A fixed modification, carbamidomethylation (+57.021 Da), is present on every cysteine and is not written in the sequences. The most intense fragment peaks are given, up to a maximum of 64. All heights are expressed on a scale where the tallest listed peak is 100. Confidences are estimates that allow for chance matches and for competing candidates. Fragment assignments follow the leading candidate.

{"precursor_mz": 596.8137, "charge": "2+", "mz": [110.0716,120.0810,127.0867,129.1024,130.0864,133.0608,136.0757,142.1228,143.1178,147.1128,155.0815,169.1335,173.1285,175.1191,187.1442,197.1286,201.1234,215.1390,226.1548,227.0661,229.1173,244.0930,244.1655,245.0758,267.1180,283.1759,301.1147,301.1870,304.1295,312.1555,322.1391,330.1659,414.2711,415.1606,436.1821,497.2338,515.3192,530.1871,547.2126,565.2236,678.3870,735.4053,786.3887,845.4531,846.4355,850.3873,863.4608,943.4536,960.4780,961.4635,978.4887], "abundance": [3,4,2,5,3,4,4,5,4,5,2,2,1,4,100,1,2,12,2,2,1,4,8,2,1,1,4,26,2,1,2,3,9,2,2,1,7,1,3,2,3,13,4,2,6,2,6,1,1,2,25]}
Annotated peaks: 147.1128 [y1], 244.1655 [y2], 301.1870 [y3], 414.2711 [y4], 515.3192 [y5], 678.3870 [y6], 735.4053 [y7], 863.4608 [y8], 978.4887 [y9], 215.1390 [b2], 330.1659 [b3], 129.1024 [y1-H2O], 130.0864 [y1-NH3], 226.1548 [y2-H2O], 283.1759 [y3-H2O], 845.4531 [y8-H2O], 846.4355 [y8-NH3], 960.4780 [y9-H2O], 961.4635 [y9-NH3], 197.1286 [b2-H2O], 312.1555 [b3-H2O], 497.2338 [b5-H2O], 187.1442 [a2], 127.0867 [internal GP-CO], 155.0815 [internal GP], 201.1234 [internal ID-CO], 229.1173 [internal ID], 244.0930 [internal DQ], 301.1147 [internal DQG], 304.1295 [internal GYT-H2O], 322.1391 [internal GYT], 136.0757 [imm. Y]
Proposed peptide: TIDQGYTIGPK
Posterior probability: 0.99
Competing matches: none found
Mods: none | Theoretical neutral mass: 1191.6136 Da | Intensity explained: 85% | Bond coverage: 9 of 10 | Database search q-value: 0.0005 | Neutral mass: 1191.613 Da | Stretches of unproven order: T1-I2

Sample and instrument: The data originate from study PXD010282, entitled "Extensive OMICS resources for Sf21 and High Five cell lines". Species listed for the study: Spodoptera frugiperda and Trichoplusia ni. Sample details: strain: Sf21; material: cells; extract: tryptic peptides, high pH reversed-phase prefractionated; method: MaxQuant Andromeda peak list, HCD FTMS. Enzyme used for proteolysis: trypsin. Fragments with a clear isotope pattern were recalculated as singly charged ions.